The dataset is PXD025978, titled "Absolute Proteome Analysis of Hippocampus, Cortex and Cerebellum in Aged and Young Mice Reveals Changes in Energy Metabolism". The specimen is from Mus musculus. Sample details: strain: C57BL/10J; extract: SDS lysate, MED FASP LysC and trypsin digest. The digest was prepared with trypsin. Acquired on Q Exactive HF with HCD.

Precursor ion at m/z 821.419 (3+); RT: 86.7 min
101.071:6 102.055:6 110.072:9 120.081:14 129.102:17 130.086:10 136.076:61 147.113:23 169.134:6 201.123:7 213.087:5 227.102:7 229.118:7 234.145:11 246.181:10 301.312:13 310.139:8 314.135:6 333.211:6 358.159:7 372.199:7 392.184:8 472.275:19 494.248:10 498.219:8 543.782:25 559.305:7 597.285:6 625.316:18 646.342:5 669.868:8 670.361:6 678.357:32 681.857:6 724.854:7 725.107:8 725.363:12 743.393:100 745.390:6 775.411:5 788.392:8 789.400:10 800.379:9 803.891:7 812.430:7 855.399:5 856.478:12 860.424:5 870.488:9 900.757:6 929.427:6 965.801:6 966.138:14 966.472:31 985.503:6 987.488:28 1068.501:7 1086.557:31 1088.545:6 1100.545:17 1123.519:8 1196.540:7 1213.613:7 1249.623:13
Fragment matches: imm(E) 102.055, y1-18 129.102, y1-17 130.086, imm(Y) 136.076, y1 147.113, b2 201.123, PD internal 213.087, PE internal 227.102, LD internal 229.118, y2 246.181, PPD internal 310.139, SPE internal 314.135, LDE internal 358.159, y7^2+ 372.199, YLD internal 392.184, y4 472.275, b9^2+ 494.248, PSSPE internal 498.219, b10^2+ 543.782, y5 559.305, PSSPEV internal 597.285, b11^2+ 625.316, y6 646.342, b6 678.357, b12^2+ 681.857, y7 743.393, b7 775.411, b14^2+ 803.891, y8 856.478, b15^2+ 860.424, b9 987.488, b10 1086.557, y10 1100.545, b11 1249.623
Candidate sequences:
1) SLRYSAPPDVYLDEIPSSPEVK (99%)
Mods: none
Formula: C111H172N26O37
Calculated monoisotopic mass: 2461.2377 Da
Intensity explained: 67%
Bonds covered: 14 of 21
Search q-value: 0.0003
Protein's organism: Mus musculus
Precursor neutral mass: 2461.235 Da